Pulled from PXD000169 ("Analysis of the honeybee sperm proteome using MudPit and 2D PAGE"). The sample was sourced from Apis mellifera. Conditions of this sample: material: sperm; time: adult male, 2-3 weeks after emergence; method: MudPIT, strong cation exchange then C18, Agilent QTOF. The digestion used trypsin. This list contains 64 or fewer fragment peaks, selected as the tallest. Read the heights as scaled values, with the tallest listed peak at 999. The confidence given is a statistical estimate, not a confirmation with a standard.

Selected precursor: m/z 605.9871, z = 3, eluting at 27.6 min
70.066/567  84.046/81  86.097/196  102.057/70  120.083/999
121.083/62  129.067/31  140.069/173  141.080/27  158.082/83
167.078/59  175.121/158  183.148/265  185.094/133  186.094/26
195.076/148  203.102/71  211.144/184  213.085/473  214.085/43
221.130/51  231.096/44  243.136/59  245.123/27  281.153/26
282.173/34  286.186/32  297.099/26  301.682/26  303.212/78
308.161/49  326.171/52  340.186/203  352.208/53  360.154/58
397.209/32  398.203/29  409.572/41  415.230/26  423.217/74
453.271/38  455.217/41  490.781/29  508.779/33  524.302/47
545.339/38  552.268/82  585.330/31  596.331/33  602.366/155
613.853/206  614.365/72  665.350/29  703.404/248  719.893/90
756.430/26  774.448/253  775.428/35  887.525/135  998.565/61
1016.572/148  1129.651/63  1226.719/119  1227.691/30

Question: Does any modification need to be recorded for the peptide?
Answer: No, none to report.

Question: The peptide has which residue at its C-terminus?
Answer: Residue: arginine (R).

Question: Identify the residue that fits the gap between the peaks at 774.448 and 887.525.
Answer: It works out to 113.077, which fits leucine or isoleucine (L/I) (residue mass 113.084).

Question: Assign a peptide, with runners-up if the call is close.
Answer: ETFPDPLELATGLEKR - 99%

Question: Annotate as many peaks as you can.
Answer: 70.066 [Imm-P], 84.046 [Imm-E-H2O], 86.097 [Imm-L/I], 102.057 [a1+], 120.083 [Imm-F], 175.121 [y1+], 183.148 [internal-PL-CO], 203.102 [a2+], 211.144 [internal-PL], 213.085 [b2-H2O+], 214.085 [b2-H2O+ M+1], 231.096 [b2+], 243.136 [internal-LE], 245.123 [internal-FP], 286.186 [y2-NH3+], 301.682 [y5++], 303.212 [y2+], 326.171 [internal-DPL], 340.186 [internal-PLE], 352.208 [y6++], 360.154 [b3-H2O+], 415.230 [y3-NH3+], 423.217 [internal-PDPL], 453.271 [internal-PLEL], 455.217 [internal-DPLE], 508.779 [y9++], 524.302 [internal-PLELA], 545.339 [y4+], 552.268 [internal-PDPLE], 585.330 [y5-NH3+], 602.366 [y5+], 613.853 [y11++], 614.365 [y11++ M+1], 665.350 [internal-PDPLEL], 703.404 [y6+], 719.893 [y13++], 756.430 [y7-H2O+], 774.448 [y7+], 887.525 [y8+], 998.565 [y9-H2O+], 1016.572 [y9+], 1129.651 [y10+], 1226.719 [y11+]

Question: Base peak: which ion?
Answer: m/z 120.083: Imm-F, the immonium ion of phenylalanine.